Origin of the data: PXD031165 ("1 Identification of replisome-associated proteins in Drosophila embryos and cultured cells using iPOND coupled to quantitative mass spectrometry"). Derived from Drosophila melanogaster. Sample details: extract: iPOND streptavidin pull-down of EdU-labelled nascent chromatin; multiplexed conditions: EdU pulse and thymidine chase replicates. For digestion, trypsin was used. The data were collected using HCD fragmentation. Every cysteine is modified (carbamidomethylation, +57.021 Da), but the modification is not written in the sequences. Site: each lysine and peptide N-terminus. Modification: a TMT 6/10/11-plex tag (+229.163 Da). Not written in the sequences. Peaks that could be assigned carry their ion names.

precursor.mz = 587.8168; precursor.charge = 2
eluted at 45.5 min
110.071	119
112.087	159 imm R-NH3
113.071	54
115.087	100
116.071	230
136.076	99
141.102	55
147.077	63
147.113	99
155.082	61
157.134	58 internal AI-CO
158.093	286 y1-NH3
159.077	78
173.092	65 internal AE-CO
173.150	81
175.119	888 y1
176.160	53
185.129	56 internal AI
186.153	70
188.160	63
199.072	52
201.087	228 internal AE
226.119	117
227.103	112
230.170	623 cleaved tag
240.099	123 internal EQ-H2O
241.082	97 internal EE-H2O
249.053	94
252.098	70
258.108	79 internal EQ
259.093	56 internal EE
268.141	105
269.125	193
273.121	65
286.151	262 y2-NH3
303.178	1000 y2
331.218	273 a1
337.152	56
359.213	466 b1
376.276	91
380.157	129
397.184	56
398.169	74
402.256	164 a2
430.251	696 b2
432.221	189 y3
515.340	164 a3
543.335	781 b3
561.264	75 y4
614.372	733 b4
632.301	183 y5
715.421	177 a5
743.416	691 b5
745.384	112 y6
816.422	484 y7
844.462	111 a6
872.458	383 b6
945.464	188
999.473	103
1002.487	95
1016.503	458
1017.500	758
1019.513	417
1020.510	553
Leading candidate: EAIAEEQR
Probability correct: 99%
PTMs: only the fixed ones | Formula: C46[13C]4H84N13[15N]O18 | Precursor mass error: -0.2 ppm | Backbone bonds with an ion: 7 of 7 | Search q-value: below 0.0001 | From protein: Flotillin-1 (Flo1, O61491) | Neutral mass: 1173.619 Da | Order not shown by the fragments: none